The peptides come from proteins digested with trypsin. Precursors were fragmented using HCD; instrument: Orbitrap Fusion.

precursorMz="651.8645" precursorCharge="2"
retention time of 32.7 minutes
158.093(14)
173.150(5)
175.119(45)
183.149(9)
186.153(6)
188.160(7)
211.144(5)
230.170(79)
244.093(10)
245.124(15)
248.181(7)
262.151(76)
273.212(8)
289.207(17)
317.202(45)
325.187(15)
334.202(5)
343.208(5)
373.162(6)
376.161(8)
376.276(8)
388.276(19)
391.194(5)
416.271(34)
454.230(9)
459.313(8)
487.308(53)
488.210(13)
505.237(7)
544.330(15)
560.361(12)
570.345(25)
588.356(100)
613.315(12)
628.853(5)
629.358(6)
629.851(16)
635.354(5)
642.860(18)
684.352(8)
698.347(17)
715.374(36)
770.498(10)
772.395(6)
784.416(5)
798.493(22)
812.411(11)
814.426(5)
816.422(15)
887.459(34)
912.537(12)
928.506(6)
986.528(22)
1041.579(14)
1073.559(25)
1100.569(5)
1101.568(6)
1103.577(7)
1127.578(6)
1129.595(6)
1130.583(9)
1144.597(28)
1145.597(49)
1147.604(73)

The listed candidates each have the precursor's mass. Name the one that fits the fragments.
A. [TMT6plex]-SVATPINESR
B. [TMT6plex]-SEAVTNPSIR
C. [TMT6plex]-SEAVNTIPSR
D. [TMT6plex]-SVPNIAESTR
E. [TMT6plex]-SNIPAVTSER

Option A. Matched b and y fragment ions: 15 for A, 4 for B, 5 for C, 5 for D and 6 for E.

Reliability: secure, 99%
Annotation: b4 (588.356), whole tag (230.170), y2 (262.151), b3 (487.308), b1 (317.202), y1 (175.119), y6 (715.374), y8 (887.459), b2 (416.271), b4-H2O (570.345), y9 (986.528), b6 (798.493), a2 (388.276), precursor-H2O^2 (642.860), y6-NH3 (698.347), a1 (289.207), y2-NH3 (245.124), internal PIN (325.187), y7 (816.422), y1-NH3 (158.093), b8 (1041.579), y4-NH3 (488.210), a4 (560.361), b7 (912.537), internal NE (244.093), a6 (770.498), internal PINE (454.230), internal PI-CO (183.149), a3 (459.313), y4 (505.237), internal PI (211.144), y3 (391.194)